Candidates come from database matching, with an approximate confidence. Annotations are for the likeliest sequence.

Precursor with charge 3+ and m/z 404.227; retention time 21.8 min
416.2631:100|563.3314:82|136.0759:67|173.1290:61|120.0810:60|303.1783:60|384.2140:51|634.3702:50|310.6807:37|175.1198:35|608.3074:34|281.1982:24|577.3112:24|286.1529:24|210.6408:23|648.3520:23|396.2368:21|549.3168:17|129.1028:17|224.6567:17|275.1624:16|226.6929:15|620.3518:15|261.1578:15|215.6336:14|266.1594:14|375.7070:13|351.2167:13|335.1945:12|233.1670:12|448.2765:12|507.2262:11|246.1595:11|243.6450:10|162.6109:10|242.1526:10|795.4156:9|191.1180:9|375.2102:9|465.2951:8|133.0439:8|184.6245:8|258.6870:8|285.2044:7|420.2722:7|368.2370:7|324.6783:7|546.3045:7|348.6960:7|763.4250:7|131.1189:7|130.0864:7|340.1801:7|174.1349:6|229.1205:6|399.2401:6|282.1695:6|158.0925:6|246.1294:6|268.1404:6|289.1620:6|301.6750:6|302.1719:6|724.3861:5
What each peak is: 120.08: imm(F); 136.08: imm(Y); 158.09: y1-NH3; 175.12: y1; 215.63: b3-H2O^2+; 242.15: int(LQ); 282.17: y4^2+; 285.20: b2; 286.15: y2-NH3; 289.16: b4^2+; 303.18: y2; 324.68: b5^2+; 399.24: y3-NH3; 416.26: y3; 420.27: a3; 546.30: y4-NH3; 549.32: a4; 563.33: y4; 577.31: b4; 620.35: a5; 634.37: y5; 648.35: b5; 795.42: b6
Proposed sequence: RKYEAFLQR
Certainty: 0.99
Formula: C55H87N17O14
Calculated mass: 1209.6618 Da
Explained intensity: 52%
Backbone bonds with an ion: 6 of 8
Observed mass: 1209.659 Da

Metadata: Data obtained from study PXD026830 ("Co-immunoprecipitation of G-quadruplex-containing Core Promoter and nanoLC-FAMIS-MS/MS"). The sample analysed here came from Homo sapiens. Sample conditions: strain: HEK293T; material: nuclear extract; extract: pull-down with biotinylated G4-containing core promoter DNA; treatment: vehicle (DMSO). Digestion protease: trypsin. Spectra were acquired by HCD fragmentation; the instrument was Orbitrap Exploris 480.